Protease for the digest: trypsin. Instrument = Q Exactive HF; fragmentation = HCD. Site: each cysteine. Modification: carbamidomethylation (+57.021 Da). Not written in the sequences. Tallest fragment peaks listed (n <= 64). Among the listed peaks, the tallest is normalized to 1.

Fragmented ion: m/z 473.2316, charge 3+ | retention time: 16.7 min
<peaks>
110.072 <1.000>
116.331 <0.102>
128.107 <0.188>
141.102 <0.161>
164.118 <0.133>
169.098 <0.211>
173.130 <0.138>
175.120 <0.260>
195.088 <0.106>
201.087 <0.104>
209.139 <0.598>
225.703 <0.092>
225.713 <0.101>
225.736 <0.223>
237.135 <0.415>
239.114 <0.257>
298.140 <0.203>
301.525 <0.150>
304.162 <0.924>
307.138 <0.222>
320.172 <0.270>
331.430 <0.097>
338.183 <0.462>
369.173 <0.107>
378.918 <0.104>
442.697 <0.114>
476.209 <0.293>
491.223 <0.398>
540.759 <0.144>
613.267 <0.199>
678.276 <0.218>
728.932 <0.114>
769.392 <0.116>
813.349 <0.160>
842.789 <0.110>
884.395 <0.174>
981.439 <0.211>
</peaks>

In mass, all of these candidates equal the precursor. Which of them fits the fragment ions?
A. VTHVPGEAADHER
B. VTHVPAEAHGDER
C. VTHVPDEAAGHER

Answer: B

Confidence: 99%
Marked peaks: 110.07 -> immonium H, 141.10 -> int(PA-CO), 169.10 -> int(PA), 173.13 -> a2+, 175.12 -> y1+, 195.09 -> int(HG), 201.09 -> int(AE), 209.14 -> int(HV-CO), 237.14 -> int(HV), 239.11 -> int(TH), 298.14 -> int(PAE), 304.16 -> y2+, 307.14 -> y5++, 320.17 -> b3-H2O+, 338.18 -> b3+, 442.70 -> y8++, 476.21 -> y4+, 491.22 -> y9++, 540.76 -> y10++, 613.27 -> y5+, 813.35 -> y7+, 884.40 -> y8+, 981.44 -> y9+